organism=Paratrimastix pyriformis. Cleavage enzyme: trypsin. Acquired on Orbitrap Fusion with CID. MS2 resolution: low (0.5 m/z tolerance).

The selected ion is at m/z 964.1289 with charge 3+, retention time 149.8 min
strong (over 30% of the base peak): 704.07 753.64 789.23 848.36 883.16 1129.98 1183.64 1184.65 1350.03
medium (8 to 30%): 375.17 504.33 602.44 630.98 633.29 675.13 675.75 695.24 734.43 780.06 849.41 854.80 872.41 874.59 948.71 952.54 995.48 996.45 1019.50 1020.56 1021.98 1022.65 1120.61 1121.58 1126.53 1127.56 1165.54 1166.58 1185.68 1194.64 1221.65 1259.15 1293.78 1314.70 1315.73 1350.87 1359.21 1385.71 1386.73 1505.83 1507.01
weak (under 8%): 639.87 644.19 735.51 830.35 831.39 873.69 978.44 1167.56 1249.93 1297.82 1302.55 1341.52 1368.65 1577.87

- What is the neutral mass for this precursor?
  The value is 2889.365 Da, the product of (m/z − 1.00728) and 3.

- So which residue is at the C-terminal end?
  R = arginine.

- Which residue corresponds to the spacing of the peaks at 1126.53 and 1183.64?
  The residue mass of glycine (G) is 57.02, which matches the gap of 57.11.

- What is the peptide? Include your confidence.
  [TMT6plex]-WEVNNFTTGAGVAMGMFNTEESIR - 0.99

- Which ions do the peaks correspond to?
  375.17 [y3]; 504.33 [y4]; 633.29 [y5]; 639.87 [b9^2]; 644.19 [b3]; 704.07 [b11^2]; 734.43 [y6]; 735.51 [y6 isotope]; 753.64 [b12^2]; 780.06 [b13-H2O^2]; 789.23 [b13^2]; 830.35 [y7-H2O]; 848.36 [y7]; 849.41 [y7 isotope]; 854.80 [b14^2]; 872.41 [b5]; 883.16 [b15^2]; 948.71 [b16^2]; 978.44 [y8-NH3]; 995.48 [y8]; 996.45 [y8 isotope]; 1019.50 [b6]; 1020.56 [b6 isotope]; 1021.98 [b17^2]; 1120.61 [b7]; 1121.58 [b7 isotope]; 1126.53 [y9]; 1127.56 [y9 isotope]; 1129.98 [b19^2]; 1165.54 [y10-H2O]; 1166.58 [y10-NH3]; 1167.56 [y10-NH3 isotope]; 1183.64 [y10]; 1184.65 [y10 isotope]; 1221.65 [b8]; 1302.55 [b22^2]; 1314.70 [y11]; 1315.73 [y11 isotope]; 1350.03 [b23-H2O^2 or b10]; 1368.65 [y12-NH3]; 1385.71 [y12]; 1386.73 [y12 isotope]; 1505.83 [b12]; 1507.01 [b12 isotope]